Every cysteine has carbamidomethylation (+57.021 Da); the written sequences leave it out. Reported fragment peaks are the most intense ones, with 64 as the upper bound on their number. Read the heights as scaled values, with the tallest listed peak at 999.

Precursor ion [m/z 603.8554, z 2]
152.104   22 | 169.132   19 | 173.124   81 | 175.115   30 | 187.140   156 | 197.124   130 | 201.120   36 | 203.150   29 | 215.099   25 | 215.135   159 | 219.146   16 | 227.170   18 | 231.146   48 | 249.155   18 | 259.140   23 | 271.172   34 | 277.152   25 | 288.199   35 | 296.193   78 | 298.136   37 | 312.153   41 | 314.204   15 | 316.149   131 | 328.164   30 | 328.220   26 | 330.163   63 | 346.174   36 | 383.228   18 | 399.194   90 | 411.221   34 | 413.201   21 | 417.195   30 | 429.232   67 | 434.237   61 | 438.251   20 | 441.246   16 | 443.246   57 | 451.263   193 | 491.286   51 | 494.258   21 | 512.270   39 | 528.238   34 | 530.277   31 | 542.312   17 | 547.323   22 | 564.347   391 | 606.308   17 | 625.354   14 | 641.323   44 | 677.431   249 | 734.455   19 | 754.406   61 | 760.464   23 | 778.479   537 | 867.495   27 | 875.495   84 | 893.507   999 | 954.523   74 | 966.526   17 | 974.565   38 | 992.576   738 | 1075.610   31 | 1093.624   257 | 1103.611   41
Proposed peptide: LTVDTLLYLR
Certainty: 0.99
Not ruled out: none in contention
Mods: none; Theoretical neutral mass: 1205.7020 Da; Matched intensity: 84%; Bond coverage: 9 of 9; Protein: Major capsid protein (gp32, A9J7B7); Location: 86-95; Organism: Pseudomonas phage
Peak annotations: [(175.12, "y1"), (288.20, "y2"), (451.26, "y3"), (564.35, "y4"), (677.43, "y5"), (778.48, "y6"), (893.51, "y7"), (992.58, "y8"), (1093.62, "y9"), (547.32, "y9^2"), (215.14, "b2"), (314.20, "b3"), (429.23, "b4"), (530.28, "b5"), (271.17, "y2-NH3"), (434.24, "y3-NH3"), (760.46, "y6-H2O"), (875.50, "y7-H2O"), (438.25, "y7-H2O^2"), (974.57, "y8-H2O"), (1075.61, "y9-H2O"), (197.12, "b2-H2O"), (296.19, "b3-H2O"), (411.22, "b4-H2O"), (512.27, "b5-H2O"), (625.35, "b6-H2O"), (187.14, "a2"), (277.15, "internal-LY"), (298.14, "internal-TVD-H2O"), (312.15, "internal-DTL-H2O"), (316.15, "internal-TVD"), (328.22, "internal-TLL"), (330.16, "internal-DTL"), (417.20, "internal-TVDT"), (443.25, "internal-DTLL"), (491.29, "internal-TLLY")]

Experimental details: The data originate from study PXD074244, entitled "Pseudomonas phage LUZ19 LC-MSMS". This one is from Pseudomonas phage LUZ19. Proteomic characterisation of purified virions of the lytic Pseudomonas aeruginosa phage LUZ19, done alongside cryo-electron microscopy of the virion structure and cryo-electron tomography of its attachment to host cells. A single sample was analysed to identify the virion proteins. Protease used: trypsin. Measured on impact II.